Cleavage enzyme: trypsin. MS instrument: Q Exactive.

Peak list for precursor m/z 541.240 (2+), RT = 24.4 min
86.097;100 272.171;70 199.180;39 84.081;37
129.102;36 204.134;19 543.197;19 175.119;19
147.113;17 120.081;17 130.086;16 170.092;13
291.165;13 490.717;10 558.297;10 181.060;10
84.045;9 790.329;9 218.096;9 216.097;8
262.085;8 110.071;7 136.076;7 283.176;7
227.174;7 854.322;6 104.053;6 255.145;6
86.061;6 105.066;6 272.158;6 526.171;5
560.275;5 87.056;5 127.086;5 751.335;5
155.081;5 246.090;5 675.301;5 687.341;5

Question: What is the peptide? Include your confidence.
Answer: [Gln->pyro-Glu]-QRC[Carbamidomethyl]DFTSGK (0.99)

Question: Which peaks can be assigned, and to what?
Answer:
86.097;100 [unassigned] 272.171;70 [unassigned] 199.180;39 [unassigned] 84.081;37 [imm K-NH3]
129.102;36 [y1-H2O] 204.134;19 [y2] 543.197;19 [b4] 175.119;19 [unassigned]
147.113;17 [y1] 120.081;17 [imm F] 130.086;16 [y1-NH3] 170.092;13 [unassigned]
291.165;13 [y3] 490.717;10 [unassigned] 558.297;10 [unassigned] 181.060;10 [unassigned]
84.045;9 [a1] 790.329;9 [unassigned] 218.096;9 [unassigned] 216.097;8 [unassigned]
262.085;8 [unassigned] 110.071;7 [unassigned] 136.076;7 [unassigned] 283.176;7 [unassigned]
227.174;7 [unassigned] 854.322;6 [unassigned] 104.053;6 [unassigned] 255.145;6 [unassigned]
86.061;6 [unassigned] 105.066;6 [unassigned] 272.158;6 [unassigned] 526.171;5 [b4-NH3]
560.275;5 [unassigned] 87.056;5 [unassigned] 127.086;5 [unassigned] 751.335;5 [unassigned]
155.081;5 [unassigned] 246.090;5 [unassigned] 675.301;5 [unassigned] 687.341;5 [unassigned]

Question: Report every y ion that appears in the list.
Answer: y1, y2 and y3.